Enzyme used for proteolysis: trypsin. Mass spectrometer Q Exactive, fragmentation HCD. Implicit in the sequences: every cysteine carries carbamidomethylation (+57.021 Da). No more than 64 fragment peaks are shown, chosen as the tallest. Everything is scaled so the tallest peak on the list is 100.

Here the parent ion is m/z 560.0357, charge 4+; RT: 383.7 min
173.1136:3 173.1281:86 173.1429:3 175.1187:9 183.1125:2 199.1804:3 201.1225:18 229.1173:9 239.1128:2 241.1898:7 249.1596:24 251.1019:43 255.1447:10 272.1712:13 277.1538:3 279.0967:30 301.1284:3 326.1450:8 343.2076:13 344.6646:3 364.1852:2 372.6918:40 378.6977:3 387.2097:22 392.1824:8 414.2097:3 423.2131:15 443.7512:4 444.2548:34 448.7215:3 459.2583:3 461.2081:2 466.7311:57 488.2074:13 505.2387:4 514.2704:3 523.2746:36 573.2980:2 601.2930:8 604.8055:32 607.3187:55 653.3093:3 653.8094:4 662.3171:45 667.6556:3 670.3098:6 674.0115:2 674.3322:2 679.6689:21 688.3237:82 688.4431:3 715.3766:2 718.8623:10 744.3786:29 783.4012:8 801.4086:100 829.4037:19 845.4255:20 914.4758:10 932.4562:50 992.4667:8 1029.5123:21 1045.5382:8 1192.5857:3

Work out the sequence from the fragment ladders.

From precursor m/z 560.0357 and charge 4+, the neutral mass comes to 2236.114 Da.

y series, reading in from the C-terminus, initial value water plus a proton (19.018):
y1 175.1187: +156.1009 = R
y2 272.1712: +97.0525 = P
y3 343.2076: +71.0364 = A
y4 444.2548: +101.0472 = T
y5 607.3187: +163.0639 = Y
y6 744.3786: +137.0599 = H
y7 845.4255: +101.0469 = T
y8 932.4562: +87.0307 = S
y9 1045.5382: +113.0820 = L/I
Interval from the last y ion to the full peptide (MH+): 1191.58 = a gap, left open

b ladder (N-terminus first), start = proton (1.007):
b2 201.1225: +200.1152 = a gap that may be L/I + S, or T + V (this step gives no order)
b(n) 573.2980: +372.1755 = maybe W + W
b(n) 688.3237: +115.0257 = D
b(n) 801.4086: +113.0849 = L/I
b(n) 1029.5123: +228.1037 = a gap that may be D + L/I, or E + V, or M + P, or N + N (this step gives no order)
b(n) 1192.5857: +163.0734 = Y

Combined: <gap 200.1152><gap 372.1755>DL<gap 228.1037>YLSTHYTAPR. These steps give only the mass of each gap. I and L are not distinguished.

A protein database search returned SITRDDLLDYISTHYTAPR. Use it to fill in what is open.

Gap 200.1152 -> SI (200.116)
Gap 372.1755 -> TRD (372.176)
Gap 228.1037 -> LD (228.111)
The whole peptide comes to 2236.112 Da, against 2236.114 measured.

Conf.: almost certain
Interpreted peaks: 175.1187 -> y1, 272.1712 -> y2, 343.2076 -> y3, 444.2548 -> y4, 607.3187 -> y5, 744.3786 -> y6, 372.6918 -> y6^2, 845.4255 -> y7, 423.2131 -> y7^2, 932.4562 -> y8, 466.7311 -> y8^2, 1045.5382 -> y9, 523.2746 -> y9^2, 604.8055 -> y10^2, 662.3171 -> y11^2, 718.8623 -> y12^2, 679.6689 -> y17^3, 201.1225 -> b2, 573.2980 -> b5, 688.3237 -> b6, 344.6646 -> b6^2, 801.4086 -> b7, 1029.5123 -> b9, 1192.5857 -> b10, 255.1447 -> y2-17, 414.2097 -> y7-18^2, 514.2704 -> y9-18^2, 653.3093 -> y11-18^2, 653.8094 -> y11-17^2, 183.1125 -> b2-18, 670.3098 -> b6-18, 783.4012 -> b7-18, 173.1281 -> a2, 229.1173 -> internal DL, 239.1128 -> internal TH, 249.1596 -> internal YI-28, 251.1019 -> internal DY-28, 277.1538 -> internal YI, 279.0967 -> internal DY, 301.1284 -> internal HY, 326.1450 -> internal STH, 364.1852 -> internal YIS, 392.1824 -> internal LDY, 488.2074 -> internal TRDD